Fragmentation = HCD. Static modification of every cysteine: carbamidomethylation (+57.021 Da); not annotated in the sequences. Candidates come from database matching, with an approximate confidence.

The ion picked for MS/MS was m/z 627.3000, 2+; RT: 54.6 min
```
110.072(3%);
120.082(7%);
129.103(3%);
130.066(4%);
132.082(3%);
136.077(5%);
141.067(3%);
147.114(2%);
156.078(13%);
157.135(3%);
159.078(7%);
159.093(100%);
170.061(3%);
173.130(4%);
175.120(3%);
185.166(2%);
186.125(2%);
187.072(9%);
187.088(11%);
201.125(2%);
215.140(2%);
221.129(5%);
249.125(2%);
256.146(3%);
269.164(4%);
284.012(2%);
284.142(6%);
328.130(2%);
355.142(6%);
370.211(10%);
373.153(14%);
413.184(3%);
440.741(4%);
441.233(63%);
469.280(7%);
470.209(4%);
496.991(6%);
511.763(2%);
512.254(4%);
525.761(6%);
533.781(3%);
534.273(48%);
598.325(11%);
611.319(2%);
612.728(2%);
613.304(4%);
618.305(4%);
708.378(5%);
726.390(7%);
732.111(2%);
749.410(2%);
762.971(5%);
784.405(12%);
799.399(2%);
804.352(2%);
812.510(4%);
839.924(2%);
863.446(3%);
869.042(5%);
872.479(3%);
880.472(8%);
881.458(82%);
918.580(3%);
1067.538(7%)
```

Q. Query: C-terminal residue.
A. The residue is histidine (H).

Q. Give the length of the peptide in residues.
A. Its length is 10 residues.

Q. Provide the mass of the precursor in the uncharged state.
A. 1252.585 Da, the result of (m/z minus 1.00728) times 2.

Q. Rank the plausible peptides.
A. GEWPWQ(+0.98)VTLH (probable)

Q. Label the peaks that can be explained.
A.
110.072,imm. H
156.078,y(1)
159.078,a(2)
159.093,imm. W
173.130,internal-VT-CO
187.072,b(2)
201.125,internal-VT
215.140,internal-TL
256.146,internal-WP-CO
269.164,y(2)
284.142,internal-WP
355.142,b(3)-H2O
370.211,y(3)
373.153,b(3)
413.184,internal-EWP
441.233,y(7)++
469.280,y(4)
470.209,b(4)
512.254,internal-PWQ(+0.98)V
525.761,y(8)-NH3++
534.273,y(8)++
598.325,y(5)
613.304,internal-PWQ(+0.98)VT
618.305,precursor-H2O++
726.390,internal-PWQ(+0.98)VTL
784.405,y(6)
863.446,y(7)-H2O
881.458,y(7)
1067.538,y(8)